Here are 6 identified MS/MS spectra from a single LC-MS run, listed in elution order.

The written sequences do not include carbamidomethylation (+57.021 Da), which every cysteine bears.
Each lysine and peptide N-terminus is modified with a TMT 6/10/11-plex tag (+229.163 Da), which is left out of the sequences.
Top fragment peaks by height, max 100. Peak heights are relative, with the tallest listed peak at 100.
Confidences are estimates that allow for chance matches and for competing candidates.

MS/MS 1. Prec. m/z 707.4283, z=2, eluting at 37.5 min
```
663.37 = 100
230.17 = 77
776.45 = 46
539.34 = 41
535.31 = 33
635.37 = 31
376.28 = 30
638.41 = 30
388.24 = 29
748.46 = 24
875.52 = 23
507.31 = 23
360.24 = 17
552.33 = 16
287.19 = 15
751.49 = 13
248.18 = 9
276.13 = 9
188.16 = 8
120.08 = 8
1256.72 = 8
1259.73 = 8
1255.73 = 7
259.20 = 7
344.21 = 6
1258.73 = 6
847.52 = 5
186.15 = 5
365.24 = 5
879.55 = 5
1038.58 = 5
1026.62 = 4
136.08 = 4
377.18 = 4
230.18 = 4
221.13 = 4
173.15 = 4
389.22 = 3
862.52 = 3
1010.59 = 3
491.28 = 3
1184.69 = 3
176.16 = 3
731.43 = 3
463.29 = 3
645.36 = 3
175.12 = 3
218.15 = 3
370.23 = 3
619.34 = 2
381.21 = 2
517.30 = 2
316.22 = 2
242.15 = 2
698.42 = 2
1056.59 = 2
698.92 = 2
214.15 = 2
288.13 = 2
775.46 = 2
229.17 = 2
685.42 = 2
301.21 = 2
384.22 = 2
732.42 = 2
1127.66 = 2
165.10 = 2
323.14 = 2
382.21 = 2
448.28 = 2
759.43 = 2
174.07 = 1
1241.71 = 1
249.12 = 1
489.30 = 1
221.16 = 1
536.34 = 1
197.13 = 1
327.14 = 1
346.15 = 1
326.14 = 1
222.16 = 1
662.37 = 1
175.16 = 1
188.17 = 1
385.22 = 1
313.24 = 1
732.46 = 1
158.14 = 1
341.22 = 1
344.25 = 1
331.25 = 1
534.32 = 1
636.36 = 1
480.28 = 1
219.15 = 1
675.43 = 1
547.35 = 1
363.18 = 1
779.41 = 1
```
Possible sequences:
- GTFQIVYK [99%]
Modifications: only the fixed ones
Formula: C62[13C]8H110N12[15N]2O16
Intensity explained: 78%
Residues the ladder does not order: none
Annotation:
m/z 376.28: y1
m/z 539.34: y2
m/z 638.41: y3
m/z 751.49: y4
m/z 879.55: y5
m/z 1026.62: y6
m/z 1127.66: y7
m/z 287.19: b1
m/z 388.24: b2
m/z 535.31: b3
m/z 663.37: b4
m/z 776.45: b5
m/z 875.52: b6
m/z 1038.58: b7
m/z 862.52: y5-NH3
m/z 370.23: b2-H2O
m/z 517.30: b3-H2O
m/z 645.36: b4-H2O
m/z 759.43: b5-NH3
m/z 259.20: a1
m/z 360.24: a2
m/z 507.31: a3
m/z 635.37: a4
m/z 748.46: a5
m/z 847.52: a6
m/z 1010.59: a7
m/z 698.42: prec-H2O++
m/z 698.92: prec-NH3++
m/z 214.15: internal QI-CO
m/z 221.13: internal TF-CO
m/z 242.15: internal QI
m/z 249.12: internal TF
m/z 276.13: internal FQ
m/z 341.22: internal QIV
m/z 377.18: internal TFQ
m/z 389.22: internal FQI
m/z 120.08: F immonium
m/z 136.08: Y immonium
m/z 230.17: intact tag

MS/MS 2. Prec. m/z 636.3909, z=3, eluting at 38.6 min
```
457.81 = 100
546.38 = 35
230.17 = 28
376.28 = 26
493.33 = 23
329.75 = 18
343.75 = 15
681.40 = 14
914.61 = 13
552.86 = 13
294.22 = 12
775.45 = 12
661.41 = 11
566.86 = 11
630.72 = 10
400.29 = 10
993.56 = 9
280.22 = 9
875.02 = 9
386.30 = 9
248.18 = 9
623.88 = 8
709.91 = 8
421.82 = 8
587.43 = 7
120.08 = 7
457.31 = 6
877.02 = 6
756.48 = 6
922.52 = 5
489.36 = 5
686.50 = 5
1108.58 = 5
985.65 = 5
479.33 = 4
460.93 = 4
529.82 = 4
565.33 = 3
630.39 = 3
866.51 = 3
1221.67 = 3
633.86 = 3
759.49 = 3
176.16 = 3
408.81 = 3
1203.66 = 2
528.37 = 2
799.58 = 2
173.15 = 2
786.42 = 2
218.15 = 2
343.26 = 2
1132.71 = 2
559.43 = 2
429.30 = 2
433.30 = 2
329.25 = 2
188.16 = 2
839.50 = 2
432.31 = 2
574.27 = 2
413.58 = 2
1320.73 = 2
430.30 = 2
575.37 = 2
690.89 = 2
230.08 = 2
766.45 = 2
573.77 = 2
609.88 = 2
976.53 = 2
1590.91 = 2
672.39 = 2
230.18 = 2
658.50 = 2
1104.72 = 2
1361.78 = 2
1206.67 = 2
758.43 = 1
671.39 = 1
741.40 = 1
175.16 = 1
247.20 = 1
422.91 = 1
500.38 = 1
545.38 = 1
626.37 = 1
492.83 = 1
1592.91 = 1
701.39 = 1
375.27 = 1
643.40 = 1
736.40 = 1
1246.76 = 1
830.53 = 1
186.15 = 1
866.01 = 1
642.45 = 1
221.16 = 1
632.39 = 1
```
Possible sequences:
- KVINAFDDGLK [99%]
Modifications: only the fixed ones
Formula: C79[13C]12H150N17[15N]3O23
Intensity explained: 39%
Residues the ladder does not order: N4-D7
Annotation:
m/z 376.28: y1
m/z 489.36: y2
m/z 546.38: y3
m/z 661.41: y4
m/z 1108.58: y8
m/z 1221.67: y9
m/z 1320.73: y10
m/z 587.43: b1
m/z 294.22: b1++
m/z 686.50: b2
m/z 343.75: b2++
m/z 799.58: b3
m/z 400.29: b3++
m/z 1246.76: b7
m/z 623.88: b7++
m/z 1361.78: b8
m/z 681.40: b8++
m/z 709.91: b9++
m/z 766.45: b10++
m/z 528.37: y3-H2O
m/z 643.40: y4-H2O
m/z 758.43: y5-H2O
m/z 976.53: y7-H2O
m/z 1203.66: y9-H2O
m/z 672.39: b8-H2O++
m/z 701.39: b9-NH3++
m/z 559.43: a1
m/z 658.50: a2
m/z 630.39: prec-H2O+++
m/z 630.72: prec-NH3+++
m/z 120.08: F immonium
m/z 230.17: intact tag

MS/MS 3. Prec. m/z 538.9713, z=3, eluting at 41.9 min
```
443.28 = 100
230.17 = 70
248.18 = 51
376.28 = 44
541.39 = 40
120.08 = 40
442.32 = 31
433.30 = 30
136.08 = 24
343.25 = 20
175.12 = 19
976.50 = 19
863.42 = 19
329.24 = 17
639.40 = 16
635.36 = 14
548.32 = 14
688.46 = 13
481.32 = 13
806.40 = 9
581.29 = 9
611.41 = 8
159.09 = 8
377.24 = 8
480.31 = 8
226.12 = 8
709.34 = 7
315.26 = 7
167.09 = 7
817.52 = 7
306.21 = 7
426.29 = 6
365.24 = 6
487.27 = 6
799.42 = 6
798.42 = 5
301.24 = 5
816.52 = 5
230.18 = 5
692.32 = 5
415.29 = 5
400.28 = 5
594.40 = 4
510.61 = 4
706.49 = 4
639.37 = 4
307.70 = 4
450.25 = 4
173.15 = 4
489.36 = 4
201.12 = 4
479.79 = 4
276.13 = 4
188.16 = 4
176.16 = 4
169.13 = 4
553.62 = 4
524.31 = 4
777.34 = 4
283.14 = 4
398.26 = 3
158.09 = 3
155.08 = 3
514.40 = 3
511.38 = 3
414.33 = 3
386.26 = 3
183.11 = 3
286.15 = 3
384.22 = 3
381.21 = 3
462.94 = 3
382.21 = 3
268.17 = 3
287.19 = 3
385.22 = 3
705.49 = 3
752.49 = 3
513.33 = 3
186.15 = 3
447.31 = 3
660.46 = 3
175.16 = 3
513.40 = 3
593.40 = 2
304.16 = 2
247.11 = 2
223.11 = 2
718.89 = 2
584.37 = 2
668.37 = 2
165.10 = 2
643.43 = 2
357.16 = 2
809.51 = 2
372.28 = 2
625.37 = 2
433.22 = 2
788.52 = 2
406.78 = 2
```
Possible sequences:
- VNPVLGPQMFQR [99%]
Modifications: only the fixed ones
Formula: C70[13C]4H120N19[15N]O18S
Intensity explained: 41%
Residues the ladder does not order: P3-V4, F10-Q11
Annotation:
m/z 175.12: y1
m/z 450.25: y3
m/z 581.29: y4
m/z 709.34: y5
m/z 806.40: y6
m/z 863.42: y7
m/z 976.50: y8
m/z 329.24: b1
m/z 443.28: b2
m/z 639.40: b4
m/z 752.49: b5
m/z 809.51: b6
m/z 158.09: y1-NH3
m/z 286.15: y2-NH3
m/z 433.22: y3-NH3
m/z 692.32: y5-NH3
m/z 301.24: a1
m/z 415.29: a2
m/z 611.41: a4
m/z 268.17: internal LGP
m/z 283.14: internal GPQ
m/z 357.16: internal PQM
m/z 120.08: F immonium
m/z 230.17: intact tag

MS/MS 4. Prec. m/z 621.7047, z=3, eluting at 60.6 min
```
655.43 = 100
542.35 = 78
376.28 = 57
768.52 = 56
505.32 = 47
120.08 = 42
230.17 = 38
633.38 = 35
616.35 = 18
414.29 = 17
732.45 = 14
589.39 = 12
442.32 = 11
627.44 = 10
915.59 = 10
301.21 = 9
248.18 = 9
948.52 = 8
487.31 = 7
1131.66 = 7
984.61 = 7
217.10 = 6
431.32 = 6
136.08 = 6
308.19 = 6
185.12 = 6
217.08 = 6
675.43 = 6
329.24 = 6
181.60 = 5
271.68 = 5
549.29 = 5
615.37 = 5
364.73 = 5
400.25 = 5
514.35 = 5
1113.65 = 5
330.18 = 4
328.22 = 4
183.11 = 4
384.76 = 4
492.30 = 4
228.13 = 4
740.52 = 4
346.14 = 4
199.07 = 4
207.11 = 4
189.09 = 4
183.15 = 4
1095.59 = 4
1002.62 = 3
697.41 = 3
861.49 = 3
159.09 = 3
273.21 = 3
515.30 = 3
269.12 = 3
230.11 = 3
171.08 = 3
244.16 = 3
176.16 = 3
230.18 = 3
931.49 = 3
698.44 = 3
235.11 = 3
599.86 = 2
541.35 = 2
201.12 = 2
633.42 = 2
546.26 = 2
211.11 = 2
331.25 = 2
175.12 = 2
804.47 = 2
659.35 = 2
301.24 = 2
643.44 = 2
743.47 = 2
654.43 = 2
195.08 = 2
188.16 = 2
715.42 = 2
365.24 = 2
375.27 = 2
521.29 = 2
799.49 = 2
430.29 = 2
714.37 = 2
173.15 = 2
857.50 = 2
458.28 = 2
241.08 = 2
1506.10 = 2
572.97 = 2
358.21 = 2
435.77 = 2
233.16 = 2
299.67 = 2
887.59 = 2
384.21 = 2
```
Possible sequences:
- ALQLLFSEVQEK [99%]
Modifications: only the fixed ones
Formula: C80[13C]8H145N17[15N]2O24
Intensity explained: 76%
Residues the ladder does not order: none
Annotation:
m/z 376.28: y1
m/z 505.32: y2
m/z 633.38: y3
m/z 732.45: y4
m/z 861.49: y5
m/z 948.52: y6
m/z 1095.59: y7
m/z 301.21: b1
m/z 414.29: b2
m/z 542.35: b3
m/z 655.43: b4
m/z 768.52: b5
m/z 915.59: b6
m/z 1002.62: b7
m/z 1131.66: b8
m/z 487.31: y2-H2O
m/z 244.16: y2-H2O++
m/z 615.37: y3-H2O
m/z 616.35: y3-NH3
m/z 308.19: y3-H2O++
m/z 715.42: y4-NH3
m/z 358.21: y4-NH3++
m/z 931.49: y6-NH3
m/z 984.61: b7-H2O
m/z 1113.65: b8-H2O
m/z 273.21: a1
m/z 514.35: a3
m/z 627.44: a4
m/z 740.52: a5
m/z 887.59: a6
m/z 189.09: internal SE-CO
m/z 199.07: internal SE-H2O
m/z 207.11: internal FS-CO
m/z 217.08: internal SE
m/z 217.10: internal FS-H2O
m/z 228.13: internal VQ
m/z 235.11: internal FS
m/z 120.08: F immonium
m/z 230.17: intact tag

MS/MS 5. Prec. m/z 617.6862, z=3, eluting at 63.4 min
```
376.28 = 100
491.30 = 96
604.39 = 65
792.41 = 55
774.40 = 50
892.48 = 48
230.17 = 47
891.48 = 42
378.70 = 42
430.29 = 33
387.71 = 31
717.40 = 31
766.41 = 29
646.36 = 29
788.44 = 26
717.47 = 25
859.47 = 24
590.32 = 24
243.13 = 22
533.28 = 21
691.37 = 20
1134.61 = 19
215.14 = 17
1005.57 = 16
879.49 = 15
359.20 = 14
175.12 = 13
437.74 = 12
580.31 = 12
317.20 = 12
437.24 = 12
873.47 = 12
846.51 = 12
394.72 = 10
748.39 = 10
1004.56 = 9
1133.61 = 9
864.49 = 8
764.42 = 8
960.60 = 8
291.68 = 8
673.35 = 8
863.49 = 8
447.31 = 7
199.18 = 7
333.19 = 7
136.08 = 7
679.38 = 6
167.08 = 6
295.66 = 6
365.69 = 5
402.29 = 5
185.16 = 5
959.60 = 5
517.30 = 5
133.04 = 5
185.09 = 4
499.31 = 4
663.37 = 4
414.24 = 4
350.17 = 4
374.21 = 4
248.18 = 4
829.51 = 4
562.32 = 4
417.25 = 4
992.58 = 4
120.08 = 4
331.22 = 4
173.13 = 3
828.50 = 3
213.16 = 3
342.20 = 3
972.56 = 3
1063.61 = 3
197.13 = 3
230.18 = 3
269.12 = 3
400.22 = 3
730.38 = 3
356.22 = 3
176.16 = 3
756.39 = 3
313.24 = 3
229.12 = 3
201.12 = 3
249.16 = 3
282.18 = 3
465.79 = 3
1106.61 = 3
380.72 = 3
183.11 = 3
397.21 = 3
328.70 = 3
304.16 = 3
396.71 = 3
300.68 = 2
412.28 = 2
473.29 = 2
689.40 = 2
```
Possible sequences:
- SSELAAALLSVYLER [99%]
Modifications: only the fixed ones
Formula: C80[13C]4H140N19[15N]O26
Intensity explained: 22%
Residues the ladder does not order: S2-E3
Annotation:
m/z 175.12: y1
m/z 304.16: y2
m/z 417.25: y3
m/z 580.31: y4
m/z 679.38: y5
m/z 766.41: y6
m/z 879.49: y7
m/z 992.58: y8
m/z 1063.61: y9
m/z 317.20: b1
m/z 533.28: b3
m/z 646.36: b4
m/z 717.40: b5
m/z 788.44: b6
m/z 859.47: b7
m/z 972.56: b8
m/z 400.22: y3-NH3
m/z 689.40: a5
m/z 136.08: Y immonium
m/z 230.17: intact tag

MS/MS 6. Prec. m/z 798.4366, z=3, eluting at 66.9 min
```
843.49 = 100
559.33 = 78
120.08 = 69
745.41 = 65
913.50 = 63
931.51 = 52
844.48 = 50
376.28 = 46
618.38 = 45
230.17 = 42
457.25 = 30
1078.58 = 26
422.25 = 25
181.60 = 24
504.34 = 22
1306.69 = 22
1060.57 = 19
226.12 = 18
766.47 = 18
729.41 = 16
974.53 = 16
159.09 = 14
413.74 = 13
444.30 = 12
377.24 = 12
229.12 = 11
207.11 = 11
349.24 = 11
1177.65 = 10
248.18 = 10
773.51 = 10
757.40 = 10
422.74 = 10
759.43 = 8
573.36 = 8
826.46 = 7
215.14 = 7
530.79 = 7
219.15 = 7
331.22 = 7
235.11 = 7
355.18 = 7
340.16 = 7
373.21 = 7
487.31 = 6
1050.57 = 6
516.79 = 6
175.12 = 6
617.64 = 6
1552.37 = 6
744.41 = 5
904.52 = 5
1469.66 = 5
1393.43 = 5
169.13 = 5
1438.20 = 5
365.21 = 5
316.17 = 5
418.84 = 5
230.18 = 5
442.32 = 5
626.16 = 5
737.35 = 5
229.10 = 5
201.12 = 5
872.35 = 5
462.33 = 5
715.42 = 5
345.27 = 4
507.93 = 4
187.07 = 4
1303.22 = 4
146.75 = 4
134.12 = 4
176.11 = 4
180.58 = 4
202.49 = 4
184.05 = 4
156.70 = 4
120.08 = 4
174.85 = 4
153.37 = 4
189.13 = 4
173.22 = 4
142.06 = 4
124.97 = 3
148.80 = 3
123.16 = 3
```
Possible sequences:
- TIDWVSFVEIMPQNQK [99%]
Modifications: only the fixed ones
Formula: C104[13C]8H175N23[15N]2O30S
Intensity explained: 71%
Residues the ladder does not order: P12-Q13
Annotation:
m/z 376.28: y1
m/z 504.34: y2
m/z 618.38: y3
m/z 843.49: y5
m/z 422.25: y5++
m/z 974.53: y6
m/z 331.22: b1
m/z 444.30: b2
m/z 559.33: b3
m/z 745.41: b4
m/z 844.48: b5
m/z 931.51: b6
m/z 1078.58: b7
m/z 1177.65: b8
m/z 1306.69: b9
m/z 487.31: y2-NH3
m/z 729.41: y4-NH3
m/z 365.21: y4-NH3++
m/z 413.74: y5-NH3++
m/z 826.46: b5-H2O
m/z 913.50: b6-H2O
m/z 1060.57: b7-H2O
m/z 201.12: internal ID-CO
m/z 207.11: internal SF-CO
m/z 226.12: internal PQ
m/z 229.12: internal ID
m/z 235.11: internal SF
m/z 340.16: internal PQN
m/z 120.08: F immonium
m/z 159.09: W immonium
m/z 230.17: intact tag

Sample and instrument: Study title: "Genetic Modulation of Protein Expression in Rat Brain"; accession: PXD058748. The sample is from Rattus norvegicus. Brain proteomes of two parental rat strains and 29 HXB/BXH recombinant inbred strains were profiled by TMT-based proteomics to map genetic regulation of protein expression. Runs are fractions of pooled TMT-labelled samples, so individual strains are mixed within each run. Conditions of this sample: material: whole brain. Proteins were cut into peptides with trypsin. The spectra come from Orbitrap Fusion, and fragmentation was by HCD.